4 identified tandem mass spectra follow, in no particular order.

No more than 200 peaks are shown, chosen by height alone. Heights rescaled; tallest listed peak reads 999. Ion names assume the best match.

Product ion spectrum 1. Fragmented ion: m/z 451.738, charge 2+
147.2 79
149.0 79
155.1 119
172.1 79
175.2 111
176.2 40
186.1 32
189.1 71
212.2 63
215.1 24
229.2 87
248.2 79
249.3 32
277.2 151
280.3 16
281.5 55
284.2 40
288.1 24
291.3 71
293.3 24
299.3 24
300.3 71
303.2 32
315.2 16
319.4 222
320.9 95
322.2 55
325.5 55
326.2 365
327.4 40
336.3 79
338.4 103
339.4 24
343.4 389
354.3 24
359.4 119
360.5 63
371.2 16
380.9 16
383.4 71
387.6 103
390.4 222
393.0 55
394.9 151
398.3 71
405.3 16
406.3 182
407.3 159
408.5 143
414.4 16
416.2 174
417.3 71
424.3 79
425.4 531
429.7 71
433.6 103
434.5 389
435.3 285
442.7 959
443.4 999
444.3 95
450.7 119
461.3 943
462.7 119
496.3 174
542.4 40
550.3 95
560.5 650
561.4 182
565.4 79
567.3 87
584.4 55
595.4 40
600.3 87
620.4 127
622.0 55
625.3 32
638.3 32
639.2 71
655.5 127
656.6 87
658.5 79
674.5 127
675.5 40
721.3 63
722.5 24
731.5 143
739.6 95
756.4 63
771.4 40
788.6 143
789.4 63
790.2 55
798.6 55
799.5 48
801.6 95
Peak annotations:
147.2,y1+
155.1,b2-NH3+
172.1,b2+
212.2,b3-NH3+
229.2,b3+
248.2,y2+
319.4,y3+
326.2,b4-NH3+
343.4,b4+
390.4,y4+
394.9,y9++
424.3,b5-H2O+
442.7,parent-H2O++
461.3,y5+
496.3,b6-NH3+
542.4,y6-H2O+
560.5,y6+
561.4,y6+ 13C
567.3,b7-NH3+
584.4,b7+
638.3,b8-NH3+
655.5,b8+
674.5,y7+
675.5,y7+ 13C
731.5,y8+
756.4,b9+
788.6,y9+
789.4,y9+ 13C
ID: NGGNVAAATK
Confidence: 99%
Calculated monoisotopic mass: 901.4617 Da
Intensity explained: 47%
Observed mass: 901.461 Da

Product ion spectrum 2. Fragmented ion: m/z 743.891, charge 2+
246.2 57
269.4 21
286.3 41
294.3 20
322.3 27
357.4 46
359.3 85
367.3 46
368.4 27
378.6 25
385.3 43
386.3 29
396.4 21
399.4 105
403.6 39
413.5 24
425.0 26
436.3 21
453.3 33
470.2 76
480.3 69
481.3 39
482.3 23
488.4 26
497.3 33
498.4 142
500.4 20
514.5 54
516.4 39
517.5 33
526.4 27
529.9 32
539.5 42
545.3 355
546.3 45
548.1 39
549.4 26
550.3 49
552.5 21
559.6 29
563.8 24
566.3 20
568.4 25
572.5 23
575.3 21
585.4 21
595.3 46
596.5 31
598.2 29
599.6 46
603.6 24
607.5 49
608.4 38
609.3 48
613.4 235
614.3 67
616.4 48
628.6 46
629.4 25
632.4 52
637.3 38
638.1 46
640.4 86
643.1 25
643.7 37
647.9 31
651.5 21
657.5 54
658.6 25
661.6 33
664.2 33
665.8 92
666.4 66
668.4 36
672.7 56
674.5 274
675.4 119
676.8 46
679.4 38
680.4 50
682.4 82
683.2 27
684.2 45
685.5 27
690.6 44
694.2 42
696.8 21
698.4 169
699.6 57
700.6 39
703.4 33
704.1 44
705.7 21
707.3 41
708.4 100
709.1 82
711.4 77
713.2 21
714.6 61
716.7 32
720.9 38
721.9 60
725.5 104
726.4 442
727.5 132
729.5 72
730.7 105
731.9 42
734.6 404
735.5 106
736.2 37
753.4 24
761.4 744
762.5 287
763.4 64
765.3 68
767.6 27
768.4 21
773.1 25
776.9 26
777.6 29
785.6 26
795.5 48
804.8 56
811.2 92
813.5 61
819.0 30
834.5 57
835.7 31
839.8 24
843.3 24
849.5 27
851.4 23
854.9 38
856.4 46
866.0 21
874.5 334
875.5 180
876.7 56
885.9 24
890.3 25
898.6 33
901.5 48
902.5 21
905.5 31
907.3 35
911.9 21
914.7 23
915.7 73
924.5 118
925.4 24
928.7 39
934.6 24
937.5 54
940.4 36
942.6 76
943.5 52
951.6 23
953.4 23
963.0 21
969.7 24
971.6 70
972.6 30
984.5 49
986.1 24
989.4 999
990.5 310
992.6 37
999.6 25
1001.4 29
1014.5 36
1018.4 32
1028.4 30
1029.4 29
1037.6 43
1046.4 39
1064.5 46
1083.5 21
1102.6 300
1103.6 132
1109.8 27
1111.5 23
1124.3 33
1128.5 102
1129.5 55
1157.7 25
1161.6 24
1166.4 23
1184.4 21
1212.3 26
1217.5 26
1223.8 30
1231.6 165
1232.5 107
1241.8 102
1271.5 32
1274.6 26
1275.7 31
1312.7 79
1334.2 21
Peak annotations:
246.2,y2+
359.3,y3+
385.3,b4+
480.3,b5-H2O+
498.4,b5+
545.3,y5+
546.3,y5+ 13C
595.3,b6-H2O+
613.4,b6+
614.3,b6+ 13C
665.8,y12++
674.5,y6+
675.4,y6+ 13C
698.4,a7+
708.4,b7-H2O+
726.4,b7+
727.5,b7+ 13C
734.6,parent-H2O++
761.4,y7+
762.5,y7+ 13C
813.5,b8+
874.5,y8+
875.5,y8+ 13C
924.5,b9-H2O+
925.4,b9-H2O+ 13C
989.4,y9+
990.5,y9+ 13C
1102.6,y10+
1103.6,y10+ 13C
1128.5,b11+
1129.5,b11+ 13C
1231.6,y11+
1232.5,y11+ 13C
ID: VGVELDISEGEIAR
Confidence: 99%
Calculated monoisotopic mass: 1485.7675 Da
Intensity explained: 51%
Observed mass: 1485.767 Da

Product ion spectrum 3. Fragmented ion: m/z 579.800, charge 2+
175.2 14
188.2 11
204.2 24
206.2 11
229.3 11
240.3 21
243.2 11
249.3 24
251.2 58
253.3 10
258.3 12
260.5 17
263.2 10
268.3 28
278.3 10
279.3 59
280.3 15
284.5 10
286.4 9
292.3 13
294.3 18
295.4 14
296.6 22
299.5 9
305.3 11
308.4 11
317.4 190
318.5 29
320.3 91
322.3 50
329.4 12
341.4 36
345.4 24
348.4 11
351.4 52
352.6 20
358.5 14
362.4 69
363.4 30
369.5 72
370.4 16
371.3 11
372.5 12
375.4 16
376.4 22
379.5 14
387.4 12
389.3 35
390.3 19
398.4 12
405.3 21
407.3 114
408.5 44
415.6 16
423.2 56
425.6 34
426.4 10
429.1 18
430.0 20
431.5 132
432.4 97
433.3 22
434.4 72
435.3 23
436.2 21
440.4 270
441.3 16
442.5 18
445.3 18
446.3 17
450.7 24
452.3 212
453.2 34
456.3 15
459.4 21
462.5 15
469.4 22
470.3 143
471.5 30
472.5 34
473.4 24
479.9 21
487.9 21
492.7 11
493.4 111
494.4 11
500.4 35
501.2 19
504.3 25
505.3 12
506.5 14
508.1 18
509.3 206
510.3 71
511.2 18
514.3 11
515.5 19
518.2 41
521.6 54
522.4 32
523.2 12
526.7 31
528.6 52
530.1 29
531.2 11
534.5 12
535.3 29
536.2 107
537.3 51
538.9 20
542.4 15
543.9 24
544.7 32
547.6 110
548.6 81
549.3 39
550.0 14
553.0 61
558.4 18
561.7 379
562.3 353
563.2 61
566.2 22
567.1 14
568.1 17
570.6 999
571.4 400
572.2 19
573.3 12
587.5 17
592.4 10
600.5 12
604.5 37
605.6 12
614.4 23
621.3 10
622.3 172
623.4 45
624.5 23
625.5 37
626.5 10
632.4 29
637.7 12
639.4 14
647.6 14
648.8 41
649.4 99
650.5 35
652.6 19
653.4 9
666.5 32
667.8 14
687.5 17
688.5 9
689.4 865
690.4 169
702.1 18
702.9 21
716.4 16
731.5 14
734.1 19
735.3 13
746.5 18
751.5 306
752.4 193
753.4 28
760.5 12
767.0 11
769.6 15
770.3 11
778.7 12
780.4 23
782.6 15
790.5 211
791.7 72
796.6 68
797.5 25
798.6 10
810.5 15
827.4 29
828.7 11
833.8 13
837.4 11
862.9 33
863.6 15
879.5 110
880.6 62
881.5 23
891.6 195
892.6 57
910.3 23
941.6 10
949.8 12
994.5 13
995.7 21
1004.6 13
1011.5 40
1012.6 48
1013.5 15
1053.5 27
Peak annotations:
240.3,a3+
268.3,b3+
322.3,y2+
341.4,a4+
452.3,b5-H2O+
453.2,b5-H2O+ 13C
470.3,b5+
471.5,b5+ 13C
493.4,y5+
494.4,y5+ 13C
570.6,parent-H2O++
666.5,b7+
689.4,y7+
690.4,y7+ 13C
790.5,y8+
791.7,y8+ 13C
891.6,y9+
892.6,y9+ 13C
ID: GPLTTPVGGGM[Oxidation]R
Confidence: 99%
Calculated monoisotopic mass: 1157.5863 Da
Intensity explained: 31%
Observed mass: 1157.585 Da

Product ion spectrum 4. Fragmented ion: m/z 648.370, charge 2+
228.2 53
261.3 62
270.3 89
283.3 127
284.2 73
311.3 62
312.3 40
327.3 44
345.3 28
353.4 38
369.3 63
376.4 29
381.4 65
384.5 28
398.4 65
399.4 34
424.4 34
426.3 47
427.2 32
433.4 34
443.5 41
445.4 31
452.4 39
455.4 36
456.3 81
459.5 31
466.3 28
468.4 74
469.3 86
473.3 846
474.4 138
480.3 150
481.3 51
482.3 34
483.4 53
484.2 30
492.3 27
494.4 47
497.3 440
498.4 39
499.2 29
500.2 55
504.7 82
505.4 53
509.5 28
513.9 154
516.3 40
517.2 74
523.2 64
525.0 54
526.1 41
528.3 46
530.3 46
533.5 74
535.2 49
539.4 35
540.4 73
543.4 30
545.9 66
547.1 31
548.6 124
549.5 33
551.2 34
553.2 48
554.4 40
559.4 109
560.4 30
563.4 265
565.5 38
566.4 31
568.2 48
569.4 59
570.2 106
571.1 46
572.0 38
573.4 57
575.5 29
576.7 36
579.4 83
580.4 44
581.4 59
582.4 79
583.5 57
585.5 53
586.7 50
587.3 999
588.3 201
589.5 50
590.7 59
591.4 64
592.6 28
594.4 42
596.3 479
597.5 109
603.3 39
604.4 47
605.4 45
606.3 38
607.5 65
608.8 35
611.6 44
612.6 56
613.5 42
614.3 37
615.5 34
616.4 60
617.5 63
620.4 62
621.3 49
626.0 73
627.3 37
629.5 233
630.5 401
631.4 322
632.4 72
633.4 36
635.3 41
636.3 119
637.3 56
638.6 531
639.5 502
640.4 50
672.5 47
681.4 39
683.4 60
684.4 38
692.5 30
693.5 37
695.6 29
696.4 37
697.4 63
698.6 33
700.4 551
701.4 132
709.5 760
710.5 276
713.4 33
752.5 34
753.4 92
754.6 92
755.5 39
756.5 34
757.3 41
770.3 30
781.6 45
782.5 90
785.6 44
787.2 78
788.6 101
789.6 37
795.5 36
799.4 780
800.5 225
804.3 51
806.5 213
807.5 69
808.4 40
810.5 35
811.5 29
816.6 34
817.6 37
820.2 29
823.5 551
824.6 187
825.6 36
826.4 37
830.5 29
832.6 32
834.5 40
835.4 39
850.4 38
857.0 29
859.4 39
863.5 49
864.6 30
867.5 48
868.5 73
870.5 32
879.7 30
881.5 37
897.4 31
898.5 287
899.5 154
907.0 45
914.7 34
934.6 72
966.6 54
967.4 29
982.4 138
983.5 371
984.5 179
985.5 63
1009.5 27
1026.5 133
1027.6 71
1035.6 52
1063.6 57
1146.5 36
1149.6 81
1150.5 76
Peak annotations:
270.3,b3+
456.3,y4-NH3+
469.3,a5+
473.3,y4+
474.4,y4+ 13C
480.3,b5-NH3+
481.3,b5-NH3+ 13C
497.3,b5+
498.4,b5+ 13C
513.9,y9++
563.4,y10++
570.2,y5-NH3+
571.1,y5-NH3+ 13C
579.4,b6-NH3+
587.3,y5+
588.3,y5+ 13C
596.3,b6+
597.5,b6+ 13C
700.4,y6+
701.4,y6+ 13C
709.5,b7+
710.5,b7+ 13C
782.5,y7-NH3+
799.4,y7+
800.5,y7+ 13C
806.5,b8-NH3+
807.5,b8-NH3+ 13C
823.5,b8+
824.6,b8+ 13C
898.5,y8+
899.5,y8+ 13C
1026.5,y9+
1027.6,y9+ 13C
1035.6,b10+
1149.6,b11+
ID: GIVQVVINPDNK
Confidence: 99%
Calculated monoisotopic mass: 1294.7245 Da
Intensity explained: 47%
Observed mass: 1294.725 Da

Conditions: Species in the dataset: Bathymodiolus thermophilus and Bathymodiolus azoricus. Sample details: material: gill tissue. The digestion used trypsin. Fragment m/z values are accurate only to about 0.5.